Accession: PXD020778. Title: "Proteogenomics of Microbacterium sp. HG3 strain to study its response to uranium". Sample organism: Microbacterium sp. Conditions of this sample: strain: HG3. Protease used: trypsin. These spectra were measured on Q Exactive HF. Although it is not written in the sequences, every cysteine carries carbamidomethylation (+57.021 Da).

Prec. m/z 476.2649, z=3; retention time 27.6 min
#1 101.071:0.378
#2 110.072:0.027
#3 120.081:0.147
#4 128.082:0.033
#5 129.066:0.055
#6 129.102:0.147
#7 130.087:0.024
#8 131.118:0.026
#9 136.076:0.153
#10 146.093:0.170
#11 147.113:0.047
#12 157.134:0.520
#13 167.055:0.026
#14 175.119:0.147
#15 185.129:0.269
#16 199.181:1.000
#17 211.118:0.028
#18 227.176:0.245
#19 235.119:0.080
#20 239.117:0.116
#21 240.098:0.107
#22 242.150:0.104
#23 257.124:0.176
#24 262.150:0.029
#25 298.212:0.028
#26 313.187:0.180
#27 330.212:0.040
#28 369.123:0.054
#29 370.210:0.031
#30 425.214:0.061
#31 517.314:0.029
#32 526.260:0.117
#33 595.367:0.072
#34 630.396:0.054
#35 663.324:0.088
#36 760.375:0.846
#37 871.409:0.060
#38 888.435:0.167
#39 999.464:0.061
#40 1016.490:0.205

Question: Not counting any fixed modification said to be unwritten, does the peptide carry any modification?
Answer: Nope.

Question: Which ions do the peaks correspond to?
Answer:
Imm-Q: 101.071
Imm-H: 110.072
Imm-Y: 136.076
internal IA-CO: 157.134
y_1: 175.119
internal IA: 185.129
a_2: 199.181
b_2: 227.176
internal PH: 235.119
internal IQ: 242.150
internal QQ: 257.124
y_2: 262.150
b_3: 298.212
internal AIQ: 313.187
internal IQQ: 370.210
y_3: 425.214
y_4: 526.260
y_5: 663.324
y_6: 760.375
y_7-NH3: 871.409
y_7: 888.435
y_8-NH3: 999.464
y_8: 1016.490

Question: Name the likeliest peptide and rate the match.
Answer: IIAIQQPHTYSR (very high, 99%)

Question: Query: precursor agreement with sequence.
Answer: Compared with the calculated m/z (476.2649), the error amounts to 0.0 ppm.

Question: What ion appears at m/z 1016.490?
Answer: Ion y_8 is the peak at m/z 1016.490: the last 8 residues (QQPHTYSR), charge 1+.